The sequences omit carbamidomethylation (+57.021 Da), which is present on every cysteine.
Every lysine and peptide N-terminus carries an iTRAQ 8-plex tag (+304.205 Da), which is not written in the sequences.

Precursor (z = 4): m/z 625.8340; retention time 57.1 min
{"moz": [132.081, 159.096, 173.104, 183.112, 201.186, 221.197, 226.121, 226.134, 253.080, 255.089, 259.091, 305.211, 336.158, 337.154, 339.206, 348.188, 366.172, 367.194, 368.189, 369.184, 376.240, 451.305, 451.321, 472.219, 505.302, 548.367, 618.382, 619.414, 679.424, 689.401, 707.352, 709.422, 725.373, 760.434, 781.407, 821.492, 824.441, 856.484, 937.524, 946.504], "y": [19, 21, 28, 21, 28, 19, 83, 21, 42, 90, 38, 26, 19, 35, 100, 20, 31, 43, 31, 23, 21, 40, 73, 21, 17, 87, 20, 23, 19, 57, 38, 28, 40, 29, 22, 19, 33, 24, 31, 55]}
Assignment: GFESVLSTLEDAVNDAPK (probable, 90%)
Modified residues: only the fixed ones
Formula: C96[13C]14H178N26[15N]2O37
Share of listed intensity explained: 15%
Bonds covered: 4 of 17
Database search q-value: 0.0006
Observed mass: 2499.307 Da
Residues the ladder does not order: G1-S4, S7-A16, P17-K18
Annotated peaks:
ion	m/z
y2	548.367
b4	725.373
b5	824.441
b6	937.524
cleaved tag	305.211

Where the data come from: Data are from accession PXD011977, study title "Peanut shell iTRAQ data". The specimen is from Arachis hypogaea. The proteins were cleaved with trypsin. The spectra were recorded on TripleTOF 5600.